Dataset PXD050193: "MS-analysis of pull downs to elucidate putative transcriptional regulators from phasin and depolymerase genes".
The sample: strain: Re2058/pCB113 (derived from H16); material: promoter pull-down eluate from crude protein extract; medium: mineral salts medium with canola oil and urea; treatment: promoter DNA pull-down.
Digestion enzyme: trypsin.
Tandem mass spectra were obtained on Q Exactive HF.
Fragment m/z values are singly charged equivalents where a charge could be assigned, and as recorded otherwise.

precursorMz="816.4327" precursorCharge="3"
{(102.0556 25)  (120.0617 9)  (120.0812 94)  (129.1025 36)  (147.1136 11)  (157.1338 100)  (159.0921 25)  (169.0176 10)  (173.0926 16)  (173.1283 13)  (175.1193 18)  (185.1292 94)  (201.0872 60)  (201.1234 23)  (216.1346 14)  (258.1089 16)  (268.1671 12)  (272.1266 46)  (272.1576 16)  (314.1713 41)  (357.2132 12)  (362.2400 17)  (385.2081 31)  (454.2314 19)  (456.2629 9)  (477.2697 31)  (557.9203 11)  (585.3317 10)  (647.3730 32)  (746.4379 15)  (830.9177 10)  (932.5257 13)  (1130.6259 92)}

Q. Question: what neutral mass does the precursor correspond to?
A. With 1.00728 as the proton mass, (m/z − 1.00728) × 3 = 2446.276 Da.

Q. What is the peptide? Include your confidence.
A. IAEALSLAEQSGFPTWVAVDSKK 99%

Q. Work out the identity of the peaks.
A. 147.11: y1; 362.24: y3; 477.27: y4; 647.37: y6; 746.44: y7; 932.53: y8; 1130.63: y10; 185.13: b2; 314.17: b3; 385.21: b4; 585.33: b6; 129.10: y1-H2O; 830.92: y15-H2O²⁺; 157.13: a2; 357.21: a4; 173.09: int. AE-CO; 173.13: int. LS-CO; 201.09: int. AE; 201.12: int. LS; 216.13: int. SK; 258.11: int. EQ; 272.13: int. AEA; 456.26: int. WVAV; 102.06: imm E; 120.08: imm F; 159.09: imm W

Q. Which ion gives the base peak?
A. Ion: a2. m/z: 157.1338. Corresponds to the first 2 residues (IA), charge 1+, minus CO.